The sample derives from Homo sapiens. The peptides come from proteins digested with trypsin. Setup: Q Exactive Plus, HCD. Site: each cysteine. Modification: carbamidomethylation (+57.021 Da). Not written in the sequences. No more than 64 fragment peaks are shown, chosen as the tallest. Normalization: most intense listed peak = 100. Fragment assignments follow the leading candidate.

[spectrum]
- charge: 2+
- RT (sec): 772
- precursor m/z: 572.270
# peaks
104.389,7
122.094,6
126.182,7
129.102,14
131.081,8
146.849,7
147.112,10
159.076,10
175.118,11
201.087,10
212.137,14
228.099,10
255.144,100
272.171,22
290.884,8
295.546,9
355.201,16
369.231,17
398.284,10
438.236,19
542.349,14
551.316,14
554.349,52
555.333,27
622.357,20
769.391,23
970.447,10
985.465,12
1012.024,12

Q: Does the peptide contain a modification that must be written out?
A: Yes. Mods: oxidation on M5.

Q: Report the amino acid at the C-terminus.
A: That is lysine (K).

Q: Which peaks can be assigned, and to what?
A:
- y1-H2O, 129.102
- a2, 131.081
- y1, 147.112
- b2, 159.076
- b3-H2O, 228.099
- y3, 438.236
- y4, 551.316
- y5, 622.357
- y6, 769.391
- y8, 985.465

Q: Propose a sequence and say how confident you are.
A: ASSEM[Oxidation]ALYQK (prob. 0.99)

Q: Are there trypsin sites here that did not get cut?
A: The peptide contains none.